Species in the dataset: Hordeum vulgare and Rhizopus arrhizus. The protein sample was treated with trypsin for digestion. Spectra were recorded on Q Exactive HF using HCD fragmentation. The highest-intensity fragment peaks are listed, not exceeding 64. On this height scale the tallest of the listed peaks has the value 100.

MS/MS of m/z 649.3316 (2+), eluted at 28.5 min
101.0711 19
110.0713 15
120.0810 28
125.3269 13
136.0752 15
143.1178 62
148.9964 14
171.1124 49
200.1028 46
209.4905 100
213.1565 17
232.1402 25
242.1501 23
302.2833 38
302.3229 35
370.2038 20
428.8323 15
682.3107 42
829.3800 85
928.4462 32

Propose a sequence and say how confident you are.
AVAQVFTGYEGR (confidence 99%)

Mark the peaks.
y2+ = 232.1402 | y6+ = 682.3107 | y7+ = 829.3800 | y8+ = 928.4462 | b2+ = 171.1124 | b3+ = 242.1501 | b4+ = 370.2038 | a2+ = 143.1178 | internal AQ = 200.1028 | Q immonium = 101.0711 | F immonium = 120.0810 | Y immonium = 136.0752

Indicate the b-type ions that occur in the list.
b2, b3 and b4.

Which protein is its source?
ATP synthase subunit beta (G6F51_003277, A0A9P7CE34, Rhizopus oryzae), residues 450 to 461; the same sequence is also encoded elsewhere (other genes: 4).